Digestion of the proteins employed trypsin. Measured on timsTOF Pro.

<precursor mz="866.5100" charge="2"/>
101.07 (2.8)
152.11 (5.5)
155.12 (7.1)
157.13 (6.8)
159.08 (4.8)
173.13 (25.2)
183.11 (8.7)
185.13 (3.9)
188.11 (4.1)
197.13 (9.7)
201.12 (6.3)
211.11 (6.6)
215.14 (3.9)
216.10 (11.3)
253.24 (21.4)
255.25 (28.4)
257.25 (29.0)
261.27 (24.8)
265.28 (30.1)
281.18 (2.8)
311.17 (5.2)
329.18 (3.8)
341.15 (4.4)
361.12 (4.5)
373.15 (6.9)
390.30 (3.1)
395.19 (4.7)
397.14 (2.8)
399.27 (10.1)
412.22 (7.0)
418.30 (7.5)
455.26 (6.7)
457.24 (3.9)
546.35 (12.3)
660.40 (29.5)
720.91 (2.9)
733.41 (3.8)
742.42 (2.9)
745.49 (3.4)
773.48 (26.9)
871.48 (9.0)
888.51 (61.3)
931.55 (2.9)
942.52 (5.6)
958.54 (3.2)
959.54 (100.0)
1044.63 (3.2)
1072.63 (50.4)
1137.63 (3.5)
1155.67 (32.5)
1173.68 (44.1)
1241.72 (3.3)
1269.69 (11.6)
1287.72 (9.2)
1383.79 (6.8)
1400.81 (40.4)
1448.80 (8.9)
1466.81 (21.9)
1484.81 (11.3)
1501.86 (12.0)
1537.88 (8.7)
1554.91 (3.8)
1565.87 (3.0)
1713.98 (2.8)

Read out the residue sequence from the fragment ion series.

For the precursor at m/z 866.5100 in charge state 2+, the neutral mass is 1731.005 Da.

The b ladder begins at 1.007 (a proton) and is read from the N-terminus:
b1 418.30: +417.29 = L/I with the terminal +304.21
b2 546.35: +128.05 = Q
b3 660.40: +114.05 = N
b4 773.48: +113.08 = L/I
b5 888.51: +115.03 = D
b6 959.54: +71.03 = A
b7 1072.63: +113.09 = L/I
b8 1173.68: +101.05 = T
b9 1287.72: +114.04 = N
b10 1400.81: +113.09 = L/I
Beyond the last b ion, up to the whole peptide (MH+, less water): 313.19 = an unread stretch

Putting the steps together: [TMTpro]-LQNLDALTNL(313.19 Da). This is not a full sequence. Any L could be I.

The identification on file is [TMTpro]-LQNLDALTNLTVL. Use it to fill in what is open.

313.19: TVL, 313.200 by calculation
Whole peptide: calculated 1731.010 Da, measured 1731.005.

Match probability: 0.99
Explained peaks: 101.07 -> imm(Q), 215.14 -> internal-LT, 311.17 -> internal-LTN-H2O, 329.18 -> internal-LTN, 390.30 -> a1, 418.30 -> b1, 546.35 -> b2, 660.40 -> b3, 745.49 -> a4, 773.48 -> b4, 871.48 -> b5-NH3, 888.51 -> b5, 931.55 -> a6, 942.52 -> b6-NH3, 959.54 -> b6, 1044.63 -> a7, 1072.63 -> b7, 1155.67 -> b8-H2O, 1173.68 -> b8, 1287.72 -> b9, 1400.81 -> b10